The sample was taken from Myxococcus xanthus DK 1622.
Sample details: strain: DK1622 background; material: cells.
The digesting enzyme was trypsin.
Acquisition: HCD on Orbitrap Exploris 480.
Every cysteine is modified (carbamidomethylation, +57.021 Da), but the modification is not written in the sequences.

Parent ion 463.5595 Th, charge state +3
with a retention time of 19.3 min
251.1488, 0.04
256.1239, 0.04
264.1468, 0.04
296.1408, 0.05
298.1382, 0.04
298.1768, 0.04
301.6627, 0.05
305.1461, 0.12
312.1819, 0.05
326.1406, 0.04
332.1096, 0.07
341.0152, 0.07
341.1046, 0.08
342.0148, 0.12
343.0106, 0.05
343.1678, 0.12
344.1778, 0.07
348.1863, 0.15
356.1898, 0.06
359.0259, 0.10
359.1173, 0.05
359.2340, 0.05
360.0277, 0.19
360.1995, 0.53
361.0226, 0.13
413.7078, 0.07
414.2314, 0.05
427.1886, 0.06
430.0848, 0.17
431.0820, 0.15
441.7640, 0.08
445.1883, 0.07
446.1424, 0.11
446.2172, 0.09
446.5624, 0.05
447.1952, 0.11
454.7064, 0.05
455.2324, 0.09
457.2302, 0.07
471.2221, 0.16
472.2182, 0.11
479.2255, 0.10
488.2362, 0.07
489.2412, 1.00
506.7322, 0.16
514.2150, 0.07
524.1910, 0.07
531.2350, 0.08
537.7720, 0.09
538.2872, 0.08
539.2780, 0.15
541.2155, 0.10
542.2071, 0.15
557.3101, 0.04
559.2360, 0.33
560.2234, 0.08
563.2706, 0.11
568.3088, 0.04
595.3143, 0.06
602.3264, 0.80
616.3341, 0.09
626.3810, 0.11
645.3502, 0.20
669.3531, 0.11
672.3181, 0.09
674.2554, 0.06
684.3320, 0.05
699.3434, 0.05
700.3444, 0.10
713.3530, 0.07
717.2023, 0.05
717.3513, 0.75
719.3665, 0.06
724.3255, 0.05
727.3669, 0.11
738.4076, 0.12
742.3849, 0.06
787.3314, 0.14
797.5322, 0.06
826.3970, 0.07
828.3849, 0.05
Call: ISEDNLDIENAR
Conf.: low, 50%
Not ruled out: LSEDNLDIENAR, low, 50%
Peak identities, assuming the first: 489.2412 -> y4 | 602.3264 -> y5 | 717.3513 -> y6 | 360.1995 -> y3 | 559.2360 -> b5 | 471.2221 -> y4-H2O | 542.2071 -> b5-NH3 | 787.3314 -> b7 | 343.1678 -> y3-NH3 | 472.2182 -> y4-NH3 | 541.2155 -> b5-H2O | 672.3181 -> b6 | 445.1883 -> b4 | 332.1096 -> internal SED | 427.1886 -> b4-H2O | 699.3434 -> y6-H2O | 359.1173 -> internal EDN | 301.6627 -> y5++